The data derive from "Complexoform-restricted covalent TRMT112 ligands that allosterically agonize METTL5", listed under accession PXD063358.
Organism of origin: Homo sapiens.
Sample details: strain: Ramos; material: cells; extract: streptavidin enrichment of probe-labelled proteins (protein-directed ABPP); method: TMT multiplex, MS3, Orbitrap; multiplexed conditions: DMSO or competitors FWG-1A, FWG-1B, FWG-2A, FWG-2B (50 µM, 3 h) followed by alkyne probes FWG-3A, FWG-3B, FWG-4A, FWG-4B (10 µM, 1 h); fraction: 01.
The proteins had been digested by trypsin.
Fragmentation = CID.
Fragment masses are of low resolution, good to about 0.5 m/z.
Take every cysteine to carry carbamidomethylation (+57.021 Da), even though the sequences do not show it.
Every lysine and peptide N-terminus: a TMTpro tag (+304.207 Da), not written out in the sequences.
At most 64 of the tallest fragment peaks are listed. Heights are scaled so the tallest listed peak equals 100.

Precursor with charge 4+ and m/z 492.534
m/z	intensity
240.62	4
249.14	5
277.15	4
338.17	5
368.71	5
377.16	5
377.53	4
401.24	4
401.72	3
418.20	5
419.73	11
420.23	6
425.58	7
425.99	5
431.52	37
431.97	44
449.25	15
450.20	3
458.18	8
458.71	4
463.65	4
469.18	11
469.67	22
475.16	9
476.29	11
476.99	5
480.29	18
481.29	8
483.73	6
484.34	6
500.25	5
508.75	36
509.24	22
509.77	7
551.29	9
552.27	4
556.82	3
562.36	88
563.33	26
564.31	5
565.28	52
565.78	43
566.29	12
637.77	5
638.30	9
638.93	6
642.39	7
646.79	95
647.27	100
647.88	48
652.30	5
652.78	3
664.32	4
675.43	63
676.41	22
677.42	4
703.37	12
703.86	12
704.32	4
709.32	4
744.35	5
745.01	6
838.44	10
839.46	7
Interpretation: SGLIYLTNHIAPHAR
Estimated confidence: 99%
Could also be: n/a
Mods: only the fixed ones
Monoisotopic mass: 1966.1073 Da
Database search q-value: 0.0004
Protein: DNA-binding protein Ikaros (IKZF1, Q13422)
Protein positions: 409-423
Organism: Homo sapiens
Peak annotations: y7^2 (401.24); b5^2 (419.73); y11^3 (431.97); b2 (449.25); b2 iso1 (450.20); b6^2 (476.29); y4 (480.29); y9^2 (508.75); y5 (551.29); y5 iso1 (552.27); b3 (562.36); b3 iso1 (563.33); y10^2 (565.28); y11-NH3^2 or y11-H2O^2 (638.30); y11^2 (647.27); y6 (664.32); b4 (675.43); b4 iso1 (676.41); y12^2 (703.37); b5 (838.44); b5 iso1 (839.46)